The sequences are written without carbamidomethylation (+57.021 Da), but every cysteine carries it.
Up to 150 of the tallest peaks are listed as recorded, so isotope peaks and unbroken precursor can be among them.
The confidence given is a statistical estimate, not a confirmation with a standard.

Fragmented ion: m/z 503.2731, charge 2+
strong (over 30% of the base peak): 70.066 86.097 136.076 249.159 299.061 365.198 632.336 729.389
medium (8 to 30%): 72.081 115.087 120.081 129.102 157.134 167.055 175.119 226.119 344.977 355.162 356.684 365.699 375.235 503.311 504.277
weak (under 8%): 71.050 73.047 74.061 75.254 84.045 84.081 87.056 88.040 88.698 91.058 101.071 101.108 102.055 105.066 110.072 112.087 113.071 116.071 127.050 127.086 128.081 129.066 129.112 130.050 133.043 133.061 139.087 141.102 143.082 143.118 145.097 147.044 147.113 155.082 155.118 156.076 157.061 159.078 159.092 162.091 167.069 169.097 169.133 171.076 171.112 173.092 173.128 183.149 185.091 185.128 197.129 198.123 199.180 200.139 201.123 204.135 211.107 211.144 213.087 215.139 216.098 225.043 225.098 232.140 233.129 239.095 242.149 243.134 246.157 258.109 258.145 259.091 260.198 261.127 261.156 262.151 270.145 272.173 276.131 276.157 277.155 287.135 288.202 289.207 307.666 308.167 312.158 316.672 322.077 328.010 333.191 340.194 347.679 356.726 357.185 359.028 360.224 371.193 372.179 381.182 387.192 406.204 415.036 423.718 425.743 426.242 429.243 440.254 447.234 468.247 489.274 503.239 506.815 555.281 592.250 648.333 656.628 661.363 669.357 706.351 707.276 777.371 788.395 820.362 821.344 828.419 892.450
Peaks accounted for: 70.066 (Imm-P), 84.045 (Imm-E-H2O), 86.097 (Imm-L/I), 101.071 (Imm-Q), 102.055 (Imm-E), 112.087 (Imm-R-NH3), 129.112 (Imm-R), 136.076 (Imm-Y), 173.128 (int(LS-CO)), 175.119 (y1), 198.123 (int(PQ-CO)), 201.123 (int(LS)), 215.139 (int(EL-CO)), 226.119 (int(PQ)), 243.134 (int(EL)), 249.159 (a2), 258.109 (int(QE)), 262.151 (y2), 277.155 (b2), 307.666 (y5-H2O²⁺), 308.167 (y5-H2O²⁺ 13C), 316.672 (y5²⁺), 355.162 (int(PQE)), 356.684 (y6-NH3²⁺), 357.185 (y6-NH3²⁺ 13C), 365.198 (y6²⁺), 365.699 (y6²⁺ 13C), 371.193 (int(QEL)), 375.235 (y3), 468.247 (int(PQEL)), 632.336 (y5), 729.389 (y6), 892.450 (y7)
Shortlist:
- IYPQELSR | 95%
Modified residues: none; Chemical formula: C45H72N12O14; Calculated monoisotopic mass: 1004.5291 Da; Precursor mass error: +2.5 ppm; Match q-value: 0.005; Protein: Podocan (PODN, A0A8C0MCL0); Location: 163-170; Taxon: Canis lupus; Neutral mass: 1004.532 Da; Order not shown by the fragments: Q4-E5

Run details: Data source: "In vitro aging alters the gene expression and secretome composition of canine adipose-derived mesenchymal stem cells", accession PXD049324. Sample source (organism): Canis lupus familiaris. Recorded for this sample: strain: adipose-derived mesenchymal stem cells; material: secretome (conditioned culture medium); health: healthy donor; medium: serum-free DMEM low glucose, 48 h; extract: TCA/deoxycholate protein precipitation, trypsin digest. Digestion enzyme: trypsin. Acquisition was done on Q Exactive Plus.